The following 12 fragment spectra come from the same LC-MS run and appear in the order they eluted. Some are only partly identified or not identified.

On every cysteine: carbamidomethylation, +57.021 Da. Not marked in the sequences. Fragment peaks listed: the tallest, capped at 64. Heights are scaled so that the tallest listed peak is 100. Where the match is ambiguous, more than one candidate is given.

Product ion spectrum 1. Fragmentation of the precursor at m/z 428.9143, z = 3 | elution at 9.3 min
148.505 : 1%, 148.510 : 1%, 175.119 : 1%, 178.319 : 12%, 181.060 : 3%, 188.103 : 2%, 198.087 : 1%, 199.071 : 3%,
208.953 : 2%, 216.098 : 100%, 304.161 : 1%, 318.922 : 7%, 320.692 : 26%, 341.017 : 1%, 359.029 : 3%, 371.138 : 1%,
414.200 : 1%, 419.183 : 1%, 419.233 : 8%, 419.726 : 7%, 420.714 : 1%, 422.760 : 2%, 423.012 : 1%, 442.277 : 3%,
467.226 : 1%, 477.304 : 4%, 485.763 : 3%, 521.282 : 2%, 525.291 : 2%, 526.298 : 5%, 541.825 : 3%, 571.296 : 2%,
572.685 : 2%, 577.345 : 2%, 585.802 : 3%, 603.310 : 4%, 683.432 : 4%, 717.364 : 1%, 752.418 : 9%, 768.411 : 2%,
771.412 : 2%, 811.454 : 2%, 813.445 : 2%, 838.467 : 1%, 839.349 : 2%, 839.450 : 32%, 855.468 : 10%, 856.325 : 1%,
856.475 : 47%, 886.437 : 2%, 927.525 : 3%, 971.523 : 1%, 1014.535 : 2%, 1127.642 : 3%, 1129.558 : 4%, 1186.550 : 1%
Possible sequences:
#1 DAEAAKKPVSIR, probability 0.55
Fragment annotation: y1 = 175.119; z9++ = 477.304; z10++ = 541.825; z11++ = 577.345; c6 = 603.310; z6 = 683.432; c9 = 927.525; c11 = 1127.642

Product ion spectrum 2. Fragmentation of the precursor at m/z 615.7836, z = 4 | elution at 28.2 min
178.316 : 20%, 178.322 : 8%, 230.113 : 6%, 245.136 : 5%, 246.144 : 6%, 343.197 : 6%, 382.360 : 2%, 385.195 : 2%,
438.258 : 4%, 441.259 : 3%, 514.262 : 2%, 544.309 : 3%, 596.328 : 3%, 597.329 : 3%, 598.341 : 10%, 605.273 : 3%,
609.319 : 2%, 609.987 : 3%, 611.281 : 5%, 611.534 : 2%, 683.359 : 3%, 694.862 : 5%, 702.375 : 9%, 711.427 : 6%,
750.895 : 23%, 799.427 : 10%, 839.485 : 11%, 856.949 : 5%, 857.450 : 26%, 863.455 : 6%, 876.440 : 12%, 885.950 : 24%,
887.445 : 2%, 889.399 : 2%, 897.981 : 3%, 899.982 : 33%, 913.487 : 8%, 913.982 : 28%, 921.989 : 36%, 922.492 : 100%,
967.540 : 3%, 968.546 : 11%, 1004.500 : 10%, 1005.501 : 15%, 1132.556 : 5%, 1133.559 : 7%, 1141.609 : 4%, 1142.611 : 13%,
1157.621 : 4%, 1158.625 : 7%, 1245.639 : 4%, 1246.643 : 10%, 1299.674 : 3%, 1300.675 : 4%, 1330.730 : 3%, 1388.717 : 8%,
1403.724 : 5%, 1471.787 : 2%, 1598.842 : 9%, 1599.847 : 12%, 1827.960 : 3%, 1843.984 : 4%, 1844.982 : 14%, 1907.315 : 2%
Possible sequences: no reliable match

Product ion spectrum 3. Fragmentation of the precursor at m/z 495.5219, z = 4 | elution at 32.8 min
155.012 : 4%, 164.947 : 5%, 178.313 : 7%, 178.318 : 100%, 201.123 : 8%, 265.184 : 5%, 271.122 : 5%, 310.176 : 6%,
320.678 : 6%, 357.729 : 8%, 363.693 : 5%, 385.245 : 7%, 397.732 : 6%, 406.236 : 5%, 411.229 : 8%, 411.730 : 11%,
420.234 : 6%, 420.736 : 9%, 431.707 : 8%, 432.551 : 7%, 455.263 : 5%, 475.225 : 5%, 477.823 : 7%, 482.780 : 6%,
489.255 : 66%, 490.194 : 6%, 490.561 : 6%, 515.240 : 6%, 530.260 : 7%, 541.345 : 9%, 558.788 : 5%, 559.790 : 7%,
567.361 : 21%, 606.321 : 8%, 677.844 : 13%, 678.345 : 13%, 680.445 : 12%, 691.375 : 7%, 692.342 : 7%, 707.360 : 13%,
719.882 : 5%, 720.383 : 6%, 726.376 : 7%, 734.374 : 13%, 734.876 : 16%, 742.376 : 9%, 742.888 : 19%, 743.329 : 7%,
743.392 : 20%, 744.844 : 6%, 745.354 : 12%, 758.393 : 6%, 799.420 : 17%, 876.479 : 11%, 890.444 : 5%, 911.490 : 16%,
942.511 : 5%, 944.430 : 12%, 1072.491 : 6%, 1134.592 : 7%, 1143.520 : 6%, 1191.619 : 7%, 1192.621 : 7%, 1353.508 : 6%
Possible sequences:
#1 GPGLKPLYAHCLGGGTKPR, probability 0.75
Fragment annotation: c6 = 567.361; c11++ = 606.321; c7 = 680.445; c13++ = 691.375; z13++ = 707.360; c14++ = 719.882; c14++ 13C = 720.383; z16++ = 876.479; c18++ = 911.490

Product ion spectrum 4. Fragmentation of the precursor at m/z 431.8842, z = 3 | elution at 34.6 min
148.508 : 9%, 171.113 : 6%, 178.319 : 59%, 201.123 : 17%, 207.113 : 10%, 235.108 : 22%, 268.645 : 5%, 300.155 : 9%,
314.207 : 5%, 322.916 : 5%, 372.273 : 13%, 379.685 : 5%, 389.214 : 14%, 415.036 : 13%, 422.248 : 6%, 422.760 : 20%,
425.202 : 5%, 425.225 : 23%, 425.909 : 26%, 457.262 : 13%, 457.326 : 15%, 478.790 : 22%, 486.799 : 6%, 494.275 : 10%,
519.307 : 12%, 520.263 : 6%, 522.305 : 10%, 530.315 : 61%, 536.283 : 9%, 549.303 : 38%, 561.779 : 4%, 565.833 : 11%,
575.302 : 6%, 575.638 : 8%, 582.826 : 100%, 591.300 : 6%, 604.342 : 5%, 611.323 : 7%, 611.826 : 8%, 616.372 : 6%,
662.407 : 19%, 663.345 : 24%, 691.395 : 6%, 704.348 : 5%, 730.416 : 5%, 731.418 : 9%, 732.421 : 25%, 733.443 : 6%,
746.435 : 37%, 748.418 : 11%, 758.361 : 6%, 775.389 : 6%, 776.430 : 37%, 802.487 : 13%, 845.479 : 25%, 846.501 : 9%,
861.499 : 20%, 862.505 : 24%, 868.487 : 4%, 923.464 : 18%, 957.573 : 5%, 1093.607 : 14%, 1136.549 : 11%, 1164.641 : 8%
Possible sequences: no confident match

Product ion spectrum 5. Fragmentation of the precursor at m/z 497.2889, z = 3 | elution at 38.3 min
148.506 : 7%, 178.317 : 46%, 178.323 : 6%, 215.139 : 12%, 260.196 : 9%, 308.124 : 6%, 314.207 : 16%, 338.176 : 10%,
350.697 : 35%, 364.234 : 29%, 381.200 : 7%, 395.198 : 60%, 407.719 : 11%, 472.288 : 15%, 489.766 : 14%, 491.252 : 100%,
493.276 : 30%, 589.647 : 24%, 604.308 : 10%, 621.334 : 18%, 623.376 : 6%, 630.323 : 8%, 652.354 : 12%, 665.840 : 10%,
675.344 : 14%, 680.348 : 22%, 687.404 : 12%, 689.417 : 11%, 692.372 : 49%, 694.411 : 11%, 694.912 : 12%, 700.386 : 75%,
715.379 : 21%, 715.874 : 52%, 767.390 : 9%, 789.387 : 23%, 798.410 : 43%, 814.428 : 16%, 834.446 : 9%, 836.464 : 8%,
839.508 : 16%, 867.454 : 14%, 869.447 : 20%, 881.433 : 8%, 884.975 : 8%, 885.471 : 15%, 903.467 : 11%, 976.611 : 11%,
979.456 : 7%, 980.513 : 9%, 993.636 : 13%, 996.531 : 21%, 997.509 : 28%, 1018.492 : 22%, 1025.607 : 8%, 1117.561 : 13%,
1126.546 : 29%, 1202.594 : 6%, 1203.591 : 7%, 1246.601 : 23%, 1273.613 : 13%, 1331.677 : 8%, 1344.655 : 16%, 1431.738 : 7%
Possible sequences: no reliable match
A peptide near this m/z would explain some peaks: KAFEQANPDVEIK (3+, m/z 496.93): y2 = 260.196; b5 = 604.308; b6 = 675.344; y6 = 700.386; b7 = 789.387; y7 = 814.428; y8 = 885.471

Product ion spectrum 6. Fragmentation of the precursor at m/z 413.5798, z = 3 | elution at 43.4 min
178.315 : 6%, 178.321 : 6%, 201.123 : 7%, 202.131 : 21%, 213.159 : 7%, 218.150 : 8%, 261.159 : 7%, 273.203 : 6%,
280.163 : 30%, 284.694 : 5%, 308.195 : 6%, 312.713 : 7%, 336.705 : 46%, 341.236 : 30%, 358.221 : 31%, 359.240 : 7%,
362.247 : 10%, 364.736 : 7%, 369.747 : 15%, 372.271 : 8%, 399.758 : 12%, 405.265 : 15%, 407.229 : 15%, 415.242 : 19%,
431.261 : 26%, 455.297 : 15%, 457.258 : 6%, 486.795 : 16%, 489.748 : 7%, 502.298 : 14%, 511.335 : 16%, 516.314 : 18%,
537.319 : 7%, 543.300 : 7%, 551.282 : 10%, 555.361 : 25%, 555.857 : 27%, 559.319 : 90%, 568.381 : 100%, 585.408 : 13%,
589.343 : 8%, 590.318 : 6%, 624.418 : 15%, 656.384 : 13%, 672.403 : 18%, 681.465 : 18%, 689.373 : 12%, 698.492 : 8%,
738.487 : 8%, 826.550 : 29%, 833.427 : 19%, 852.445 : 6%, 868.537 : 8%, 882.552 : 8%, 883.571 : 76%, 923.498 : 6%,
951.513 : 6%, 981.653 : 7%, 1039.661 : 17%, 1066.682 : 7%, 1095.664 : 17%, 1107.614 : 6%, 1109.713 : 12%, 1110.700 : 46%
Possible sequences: no peptide assigned
A peptide near this m/z would explain some peaks: KNVLIIGAGGVAK (3+, m/z 413.93): y2 = 218.150; y5 = 431.261; b4 = 455.297; y6 = 502.298; y7 = 559.319; b5 = 568.381; y8 = 672.403; b6 = 681.465; b7 = 738.487

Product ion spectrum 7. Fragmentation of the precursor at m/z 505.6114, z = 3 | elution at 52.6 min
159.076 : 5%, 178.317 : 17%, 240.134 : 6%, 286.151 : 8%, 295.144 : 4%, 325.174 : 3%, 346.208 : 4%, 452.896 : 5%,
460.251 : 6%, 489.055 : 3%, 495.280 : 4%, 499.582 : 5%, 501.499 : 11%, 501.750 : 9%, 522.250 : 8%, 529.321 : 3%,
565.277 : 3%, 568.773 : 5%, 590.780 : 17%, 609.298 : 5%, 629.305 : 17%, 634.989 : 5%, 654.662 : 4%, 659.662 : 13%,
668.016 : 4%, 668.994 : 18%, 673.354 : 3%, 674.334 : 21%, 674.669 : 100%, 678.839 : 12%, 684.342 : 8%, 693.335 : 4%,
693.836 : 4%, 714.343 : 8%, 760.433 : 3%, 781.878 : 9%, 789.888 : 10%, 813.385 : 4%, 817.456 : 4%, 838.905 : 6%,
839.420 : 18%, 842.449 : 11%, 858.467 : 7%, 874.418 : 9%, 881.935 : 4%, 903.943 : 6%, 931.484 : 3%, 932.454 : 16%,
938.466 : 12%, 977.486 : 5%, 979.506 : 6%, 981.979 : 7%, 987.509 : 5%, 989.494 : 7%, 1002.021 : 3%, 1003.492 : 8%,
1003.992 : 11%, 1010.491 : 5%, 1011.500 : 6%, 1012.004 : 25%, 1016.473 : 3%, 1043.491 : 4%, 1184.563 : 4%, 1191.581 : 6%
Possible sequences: none found

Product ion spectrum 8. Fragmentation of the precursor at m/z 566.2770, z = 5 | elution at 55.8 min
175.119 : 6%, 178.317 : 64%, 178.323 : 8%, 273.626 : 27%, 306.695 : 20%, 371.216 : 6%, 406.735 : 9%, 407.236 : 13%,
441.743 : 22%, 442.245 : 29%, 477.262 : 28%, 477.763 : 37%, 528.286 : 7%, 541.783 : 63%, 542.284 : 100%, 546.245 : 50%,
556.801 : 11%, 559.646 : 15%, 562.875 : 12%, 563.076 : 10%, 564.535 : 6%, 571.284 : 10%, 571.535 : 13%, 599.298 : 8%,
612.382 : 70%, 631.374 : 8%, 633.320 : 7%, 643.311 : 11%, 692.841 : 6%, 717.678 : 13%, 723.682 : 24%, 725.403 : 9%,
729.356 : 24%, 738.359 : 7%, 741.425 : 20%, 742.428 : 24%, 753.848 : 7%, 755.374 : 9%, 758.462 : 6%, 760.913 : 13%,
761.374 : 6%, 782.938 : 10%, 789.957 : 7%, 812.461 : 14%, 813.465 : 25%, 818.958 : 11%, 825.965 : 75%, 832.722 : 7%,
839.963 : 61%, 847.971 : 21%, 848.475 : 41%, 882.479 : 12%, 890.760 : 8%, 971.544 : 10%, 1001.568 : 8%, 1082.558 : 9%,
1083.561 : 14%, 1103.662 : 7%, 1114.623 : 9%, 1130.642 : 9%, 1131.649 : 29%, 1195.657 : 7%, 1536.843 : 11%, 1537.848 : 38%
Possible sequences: no peptide assigned
A peptide near this m/z would explain some peaks: NRVNELGVAEPIVQR (3+, m/z 565.32): y1 = 175.119; y5 = 612.382; y6 = 741.425; y7 = 812.461; b8 = 882.479; b10 = 1082.558

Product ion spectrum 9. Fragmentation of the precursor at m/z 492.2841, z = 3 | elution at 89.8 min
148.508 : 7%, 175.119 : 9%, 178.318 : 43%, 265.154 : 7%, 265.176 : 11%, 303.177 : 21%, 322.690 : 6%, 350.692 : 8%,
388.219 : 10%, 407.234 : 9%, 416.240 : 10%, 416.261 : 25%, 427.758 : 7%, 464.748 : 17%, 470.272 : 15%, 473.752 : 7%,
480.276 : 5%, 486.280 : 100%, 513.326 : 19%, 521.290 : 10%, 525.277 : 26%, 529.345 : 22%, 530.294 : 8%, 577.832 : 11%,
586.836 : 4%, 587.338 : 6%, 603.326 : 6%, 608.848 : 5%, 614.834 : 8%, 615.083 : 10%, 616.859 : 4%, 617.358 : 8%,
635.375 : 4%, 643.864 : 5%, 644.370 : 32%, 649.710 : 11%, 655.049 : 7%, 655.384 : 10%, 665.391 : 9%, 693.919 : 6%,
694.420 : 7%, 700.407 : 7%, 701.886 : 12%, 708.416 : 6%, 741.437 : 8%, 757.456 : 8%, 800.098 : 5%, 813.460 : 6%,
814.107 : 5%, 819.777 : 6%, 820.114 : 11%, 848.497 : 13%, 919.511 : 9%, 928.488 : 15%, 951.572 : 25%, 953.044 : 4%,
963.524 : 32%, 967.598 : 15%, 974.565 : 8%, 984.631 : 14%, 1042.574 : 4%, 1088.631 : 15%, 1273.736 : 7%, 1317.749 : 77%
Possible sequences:
#1 ELQHLPLDLIQR, probability 0.50
#2 ELQHLPLDLLQR, probability 0.50
Fragment annotation (best match): y1 = 175.119; y4++ = 265.176; y2 = 303.177; y5++ = 322.690; b6-H2O++ = 350.692; c3 = 388.219; b7-H2O++ = 407.234; b7++ = 416.240; y3 = 416.261; y7++ = 427.758; b8-H2O++ = 464.748; b8++ = 473.752; precursor-H2O+++ = 486.280; z4 = 513.326; b9-H2O++ = 521.290; c4 = 525.277; y4 = 529.345; b9++ = 530.294; b10-H2O++ = 577.832; b10++ = 586.836; b10++ 13C = 587.338; b5-H2O = 603.326; z10++ = 608.848; y10++ = 616.859; y5 = 644.370; z11++ = 665.391; z6 = 741.437; y6 = 757.456; b7-H2O = 813.460; c7 = 848.497; b8-H2O = 928.488; z8 = 951.572; c8 = 963.524; y8 = 967.598; z9 = 1088.631; c11 = 1317.749

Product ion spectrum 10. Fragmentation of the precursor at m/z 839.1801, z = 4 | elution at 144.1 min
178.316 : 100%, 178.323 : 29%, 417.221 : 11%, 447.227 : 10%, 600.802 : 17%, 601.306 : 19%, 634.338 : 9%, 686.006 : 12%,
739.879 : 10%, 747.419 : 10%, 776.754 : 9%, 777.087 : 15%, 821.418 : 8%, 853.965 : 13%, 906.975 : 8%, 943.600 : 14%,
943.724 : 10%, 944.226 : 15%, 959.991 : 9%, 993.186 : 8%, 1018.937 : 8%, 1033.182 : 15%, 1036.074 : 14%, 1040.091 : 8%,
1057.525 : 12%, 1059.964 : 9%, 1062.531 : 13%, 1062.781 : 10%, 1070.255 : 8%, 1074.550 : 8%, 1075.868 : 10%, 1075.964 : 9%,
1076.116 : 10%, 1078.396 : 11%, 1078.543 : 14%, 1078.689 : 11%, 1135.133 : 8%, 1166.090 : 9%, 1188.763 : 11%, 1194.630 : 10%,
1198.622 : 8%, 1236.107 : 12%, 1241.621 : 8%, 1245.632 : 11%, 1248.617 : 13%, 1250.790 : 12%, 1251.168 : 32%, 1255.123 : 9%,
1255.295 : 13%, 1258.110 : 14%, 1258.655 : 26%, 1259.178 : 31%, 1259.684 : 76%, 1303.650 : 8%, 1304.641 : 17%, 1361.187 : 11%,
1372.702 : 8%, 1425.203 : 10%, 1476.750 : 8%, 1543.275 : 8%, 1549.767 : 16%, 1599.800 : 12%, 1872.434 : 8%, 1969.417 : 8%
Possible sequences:
#1 IAGMPFLNYTAQAYPVTLWDIHGQSGHPLR, probability 0.60
Fragment annotation: y8-H2O++ = 417.221; z11++ = 600.802; z11++ 13C = 601.306; c6 = 634.338; c7 = 747.419; y16++ = 906.975; z21++ = 1166.090; y23-H2O++ = 1303.650; z23++ = 1304.641; z24++ = 1361.187; c26++ = 1425.203; y14-NH3 = 1599.800

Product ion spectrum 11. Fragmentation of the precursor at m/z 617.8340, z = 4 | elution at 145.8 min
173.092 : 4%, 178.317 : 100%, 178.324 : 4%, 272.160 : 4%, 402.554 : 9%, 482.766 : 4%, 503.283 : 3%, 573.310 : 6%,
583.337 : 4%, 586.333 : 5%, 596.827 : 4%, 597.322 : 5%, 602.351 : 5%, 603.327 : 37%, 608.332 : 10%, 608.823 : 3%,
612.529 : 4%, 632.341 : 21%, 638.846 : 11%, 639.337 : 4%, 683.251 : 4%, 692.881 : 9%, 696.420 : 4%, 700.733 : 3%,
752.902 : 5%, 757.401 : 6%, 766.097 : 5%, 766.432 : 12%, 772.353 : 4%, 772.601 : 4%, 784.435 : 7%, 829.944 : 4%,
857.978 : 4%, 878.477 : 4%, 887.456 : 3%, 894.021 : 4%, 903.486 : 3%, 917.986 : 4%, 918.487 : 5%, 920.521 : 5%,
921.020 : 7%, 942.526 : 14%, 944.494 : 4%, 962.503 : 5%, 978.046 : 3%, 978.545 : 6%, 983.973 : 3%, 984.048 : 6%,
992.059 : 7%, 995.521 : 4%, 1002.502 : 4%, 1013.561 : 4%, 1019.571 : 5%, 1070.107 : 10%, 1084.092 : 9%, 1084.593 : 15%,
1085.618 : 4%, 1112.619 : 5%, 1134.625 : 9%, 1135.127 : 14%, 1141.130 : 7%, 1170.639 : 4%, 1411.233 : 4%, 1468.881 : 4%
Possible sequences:
#1 LAHPFLDVADLAPLLCPEAHIR, probability 0.80
Fragment annotation: y10+++ = 402.554; b9++ = 482.766; c5 = 583.337; b11++ = 596.827; y10++ = 603.327; b12++ = 632.341; y11++ = 638.846; c6 = 696.420; y13++ = 752.902; z15++ = 829.944; z16++ = 887.456

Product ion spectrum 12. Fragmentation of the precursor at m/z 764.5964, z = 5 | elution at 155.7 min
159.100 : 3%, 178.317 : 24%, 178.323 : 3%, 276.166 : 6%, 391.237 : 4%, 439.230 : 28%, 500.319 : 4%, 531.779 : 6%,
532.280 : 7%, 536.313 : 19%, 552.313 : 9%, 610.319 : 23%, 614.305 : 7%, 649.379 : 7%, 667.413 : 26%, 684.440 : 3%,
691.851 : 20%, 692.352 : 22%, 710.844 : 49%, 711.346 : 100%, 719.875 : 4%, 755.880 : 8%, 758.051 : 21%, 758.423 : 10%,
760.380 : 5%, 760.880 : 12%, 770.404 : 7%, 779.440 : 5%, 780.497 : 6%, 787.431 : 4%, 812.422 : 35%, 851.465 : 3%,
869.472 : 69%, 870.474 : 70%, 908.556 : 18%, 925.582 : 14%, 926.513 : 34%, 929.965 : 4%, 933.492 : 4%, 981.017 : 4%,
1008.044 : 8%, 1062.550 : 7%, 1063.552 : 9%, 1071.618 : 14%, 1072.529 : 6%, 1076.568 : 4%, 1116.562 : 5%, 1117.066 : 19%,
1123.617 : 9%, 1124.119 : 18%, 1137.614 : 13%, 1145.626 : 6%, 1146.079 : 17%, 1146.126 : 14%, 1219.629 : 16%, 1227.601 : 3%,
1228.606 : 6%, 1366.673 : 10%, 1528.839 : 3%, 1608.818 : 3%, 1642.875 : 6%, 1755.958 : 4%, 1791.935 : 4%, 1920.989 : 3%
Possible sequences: no peptide assigned
A peptide near this m/z would explain some peaks: LLQQALLQYPDDLNLLYTR (3+, m/z 764.09): y2 = 276.166; y3 = 439.230; y4 = 552.313; b6 = 667.413; y6 = 779.440; b7 = 780.497; b8 = 908.556; b9 = 1071.618; y10 = 1219.629

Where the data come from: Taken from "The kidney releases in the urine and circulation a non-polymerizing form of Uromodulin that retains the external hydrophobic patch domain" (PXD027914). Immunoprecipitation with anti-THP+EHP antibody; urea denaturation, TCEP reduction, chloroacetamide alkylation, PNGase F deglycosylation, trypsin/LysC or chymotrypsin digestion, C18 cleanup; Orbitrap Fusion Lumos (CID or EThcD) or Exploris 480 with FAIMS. Sample conditions: organism: Homo sapiens; method: Orbitrap Fusion Lumos, trypsin digest, EThcD. Digested with trypsin. Method used for fragmentation: EThcD.